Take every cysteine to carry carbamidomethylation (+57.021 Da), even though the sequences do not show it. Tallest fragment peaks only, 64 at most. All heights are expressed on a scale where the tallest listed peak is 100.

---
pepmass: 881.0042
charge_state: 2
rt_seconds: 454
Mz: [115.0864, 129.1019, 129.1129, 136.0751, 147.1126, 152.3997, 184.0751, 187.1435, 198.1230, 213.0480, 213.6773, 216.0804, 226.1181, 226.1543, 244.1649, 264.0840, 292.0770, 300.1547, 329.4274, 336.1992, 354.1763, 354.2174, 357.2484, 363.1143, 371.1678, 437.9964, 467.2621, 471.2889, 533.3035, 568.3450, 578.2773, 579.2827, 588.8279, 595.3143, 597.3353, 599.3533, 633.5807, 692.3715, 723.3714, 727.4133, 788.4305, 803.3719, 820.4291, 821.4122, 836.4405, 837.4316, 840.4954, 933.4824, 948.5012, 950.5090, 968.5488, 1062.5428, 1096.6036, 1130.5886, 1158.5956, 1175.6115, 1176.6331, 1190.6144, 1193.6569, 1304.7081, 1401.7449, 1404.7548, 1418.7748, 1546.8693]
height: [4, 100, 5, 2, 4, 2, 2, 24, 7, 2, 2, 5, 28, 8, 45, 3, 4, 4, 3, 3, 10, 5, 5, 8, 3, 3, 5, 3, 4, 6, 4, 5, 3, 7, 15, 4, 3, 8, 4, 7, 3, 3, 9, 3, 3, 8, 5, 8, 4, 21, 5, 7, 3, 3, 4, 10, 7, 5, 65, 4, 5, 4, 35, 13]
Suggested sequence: TLKPQPQQLQQNLPK
P(correct): 99%
Alternative assignments: none found
Formula: C78H133N23O23; Error: -0.4 ppm; Bond coverage: 12 of 14; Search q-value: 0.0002; Order not shown by the fragments: T1-L2, P4-Q5
Identified fragments: 129.1019 y1-H2O+; 1193.6569 y10+; 244.1649 y2+; 1418.7748 y12+; 226.1181 int(PQ); 187.1435 a2+; 597.3353 y10++; 1546.8693 y13+; 354.1763 int(QPQ); 226.1543 y2-H2O+; 692.3715 int(PQPQQL); 1176.6331 y10-NH3+; 198.1230 int(PQ-CO); 727.4133 y6+; 568.3450 b5+; 467.2621 int(PQQL); 1401.7449 y12-NH3+; 840.4954 y7+; 968.5488 y8+; 357.2484 y3+; 1404.7548 b12+; 147.1126 y1+; 1304.7081 y11-NH3+; 599.3533 y5+; 588.8279 y10-NH3++; 1096.6036 y9+; 371.1678 int(QQN); 471.2889 y4+

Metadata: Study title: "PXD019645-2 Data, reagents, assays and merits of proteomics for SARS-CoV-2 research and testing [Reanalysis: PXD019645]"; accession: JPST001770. enzyme=trypsin. The mass spectrometer used for acquisition was Orbitrap Fusion Lumos.